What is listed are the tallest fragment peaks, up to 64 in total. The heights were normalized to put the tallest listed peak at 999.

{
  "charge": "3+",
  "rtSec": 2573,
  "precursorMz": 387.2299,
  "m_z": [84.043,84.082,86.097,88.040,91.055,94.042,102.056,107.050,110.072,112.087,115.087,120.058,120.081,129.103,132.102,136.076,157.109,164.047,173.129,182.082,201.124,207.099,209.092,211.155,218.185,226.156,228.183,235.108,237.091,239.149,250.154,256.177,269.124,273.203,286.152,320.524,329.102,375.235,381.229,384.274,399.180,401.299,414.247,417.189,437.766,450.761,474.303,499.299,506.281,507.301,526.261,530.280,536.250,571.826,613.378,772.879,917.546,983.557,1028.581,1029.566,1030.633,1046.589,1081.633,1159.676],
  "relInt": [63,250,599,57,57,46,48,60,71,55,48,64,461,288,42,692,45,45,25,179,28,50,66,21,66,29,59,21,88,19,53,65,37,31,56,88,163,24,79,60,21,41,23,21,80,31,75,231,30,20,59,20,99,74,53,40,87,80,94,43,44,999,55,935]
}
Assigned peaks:
132.102: y1 +L
375.235: y3 +RS
474.303: y4 +V
437.766: y7^2 +MLR
1030.633: y8 +R
286.152: b2 +ER
417.189: b3 +M
530.280: b4 +L
1028.581: b8
201.124: y2-H2O
613.378: y5-NH3
507.301: y8-NH3^2
269.124: b2-NH3
399.180: b3-H2O
506.281: b8-NH3^2
102.056: a1
381.229: prec-H2O^3
1159.676: prec
84.043: immonium E-H2O
86.097: immonium L/I
112.087: immonium R-NH3
Candidate sequences:
1. ERMLRVRSL: 99%
Formula: C48H90N18O13S
Theoretical neutral mass: 1158.6655 Da
Matched intensity: 32%
Bond coverage: 7 of 8
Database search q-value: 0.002
Protein: N-acetylglutamate synthase, mitochondrial (NAGS, Q8N159)
Taxon: Homo sapiens
Residues the ladder does not order: R7-S8

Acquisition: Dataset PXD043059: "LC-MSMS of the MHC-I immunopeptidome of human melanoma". The analysed material came from Homo sapiens. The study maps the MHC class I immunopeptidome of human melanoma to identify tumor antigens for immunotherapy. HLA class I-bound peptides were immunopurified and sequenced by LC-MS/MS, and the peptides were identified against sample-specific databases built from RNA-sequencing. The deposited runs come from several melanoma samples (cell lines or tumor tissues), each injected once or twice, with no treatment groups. Recorded for this sample: extract: MHC class I immunoprecipitated peptides. Enzyme field: none; sample not digested. Mass spectrometer used: orbitrap.